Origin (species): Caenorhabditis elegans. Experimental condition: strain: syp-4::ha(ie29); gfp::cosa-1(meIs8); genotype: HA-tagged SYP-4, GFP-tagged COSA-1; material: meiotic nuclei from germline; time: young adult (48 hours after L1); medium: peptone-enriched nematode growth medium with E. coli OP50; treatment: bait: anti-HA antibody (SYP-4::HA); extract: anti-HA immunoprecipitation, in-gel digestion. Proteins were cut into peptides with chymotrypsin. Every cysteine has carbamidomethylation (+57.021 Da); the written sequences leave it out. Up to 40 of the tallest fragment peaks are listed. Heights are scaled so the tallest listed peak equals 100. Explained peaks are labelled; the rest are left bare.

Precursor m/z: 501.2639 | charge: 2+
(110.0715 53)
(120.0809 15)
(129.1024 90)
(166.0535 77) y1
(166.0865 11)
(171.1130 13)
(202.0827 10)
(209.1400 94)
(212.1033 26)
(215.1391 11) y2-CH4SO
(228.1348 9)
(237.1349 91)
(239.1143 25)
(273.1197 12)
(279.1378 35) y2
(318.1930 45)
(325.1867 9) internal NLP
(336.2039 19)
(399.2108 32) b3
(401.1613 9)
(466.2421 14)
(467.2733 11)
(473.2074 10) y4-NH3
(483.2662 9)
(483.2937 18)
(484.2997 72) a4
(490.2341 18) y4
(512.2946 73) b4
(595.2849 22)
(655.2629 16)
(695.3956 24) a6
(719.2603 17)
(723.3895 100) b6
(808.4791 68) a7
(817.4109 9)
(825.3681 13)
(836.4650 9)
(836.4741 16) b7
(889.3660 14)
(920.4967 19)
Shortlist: {"RQNLPNLM[Oxidation]": "near certain"}
Mods: oxidation on M8
Chemical formula: C41H72N14O13S
Precursor error: +0.8 ppm
Matched intensity: 44%
Bond coverage: 4 of 7
Protein: Translocon Sec61/SecY plug domain-containing protein (sec-61.a, O18239)
Organism: Caenorhabditis elegans
Neutral mass: 1000.513 Da